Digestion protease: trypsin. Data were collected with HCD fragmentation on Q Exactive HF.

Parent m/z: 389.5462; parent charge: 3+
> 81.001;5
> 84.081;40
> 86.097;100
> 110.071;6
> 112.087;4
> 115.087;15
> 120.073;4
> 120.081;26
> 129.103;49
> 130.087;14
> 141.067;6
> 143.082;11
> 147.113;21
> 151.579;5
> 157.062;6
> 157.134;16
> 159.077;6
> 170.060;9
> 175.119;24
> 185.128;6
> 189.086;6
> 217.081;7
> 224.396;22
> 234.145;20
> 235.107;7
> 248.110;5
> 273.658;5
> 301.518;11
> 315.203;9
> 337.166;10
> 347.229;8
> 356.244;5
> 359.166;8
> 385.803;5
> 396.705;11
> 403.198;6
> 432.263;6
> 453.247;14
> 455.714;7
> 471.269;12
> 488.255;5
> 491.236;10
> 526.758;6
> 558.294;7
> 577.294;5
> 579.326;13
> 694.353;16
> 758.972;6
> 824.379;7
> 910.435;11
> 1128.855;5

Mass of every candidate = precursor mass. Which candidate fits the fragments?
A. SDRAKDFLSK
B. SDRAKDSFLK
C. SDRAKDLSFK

Select A (SDRAKDFLSK).

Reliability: 99%
Assignments: 84.081 (imm K-NH3), 86.097 (imm L/I), 112.087 (imm R-NH3), 120.081 (imm F), 129.103 (y1-H2O), 130.087 (y1-NH3), 147.113 (y1), 234.145 (y2), 337.166 (b6(2+)), 347.229 (y3), 359.166 (b3), 471.269 (int(DRAK)), 558.294 (b5)